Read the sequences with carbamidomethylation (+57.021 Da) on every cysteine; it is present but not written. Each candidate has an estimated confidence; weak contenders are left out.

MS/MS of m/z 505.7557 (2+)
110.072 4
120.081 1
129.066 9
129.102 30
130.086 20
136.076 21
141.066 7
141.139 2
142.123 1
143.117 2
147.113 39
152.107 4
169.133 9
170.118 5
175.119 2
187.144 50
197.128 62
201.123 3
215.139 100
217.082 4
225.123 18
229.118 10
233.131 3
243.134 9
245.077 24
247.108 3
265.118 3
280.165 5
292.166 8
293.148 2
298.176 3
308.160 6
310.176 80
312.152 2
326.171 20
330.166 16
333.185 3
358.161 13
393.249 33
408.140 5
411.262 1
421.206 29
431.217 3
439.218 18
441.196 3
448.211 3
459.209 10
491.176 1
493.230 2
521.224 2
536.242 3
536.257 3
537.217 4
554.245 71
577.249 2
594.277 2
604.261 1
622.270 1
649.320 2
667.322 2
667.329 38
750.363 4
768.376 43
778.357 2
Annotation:
147.113 → y1 +K
310.176 → y2 +Y
439.218 → y3 +E
554.245 → y4 +D
667.329 → y5 +L
768.376 → y6 +T
243.134 → b2 +EL
129.102 → y1-H2O
130.086 → y1-NH3
292.166 → y2-H2O
293.148 → y2-NH3
421.206 → y3-H2O
537.217 → y4-NH3
649.320 → y5-H2O
750.363 → y6-H2O
225.123 → b2-H2O
326.171 → b3-H2O
215.139 → a2
201.123 → internal LD-CO
217.082 → internal DE-CO
229.118 → internal LD
245.077 → internal DE
312.152 → internal TLD-H2O
330.166 → internal TLD
358.161 → internal LDE
408.140 → internal DEY
459.209 → internal TLDE
521.224 → internal LDEY
136.076 → imm(Y)
What it could be:
* ELTLDEYK (prob. 99%)
Modified residues: none
Error: +0.1 ppm
Share of listed intensity explained: 72%
Neutral mass: 1009.497 Da

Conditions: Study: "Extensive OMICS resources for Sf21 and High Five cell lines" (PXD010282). Organisms in this study: Spodoptera frugiperda and Trichoplusia ni. Sample details: strain: Sf21; material: cells; extract: tryptic peptides, high pH reversed-phase prefractionated; method: MaxQuant Andromeda peak list, HCD FTMS. Enzymatic digestion was performed using trypsin. Processing: isotope clusters collapsed and converted to charge 1; other peaks left as measured.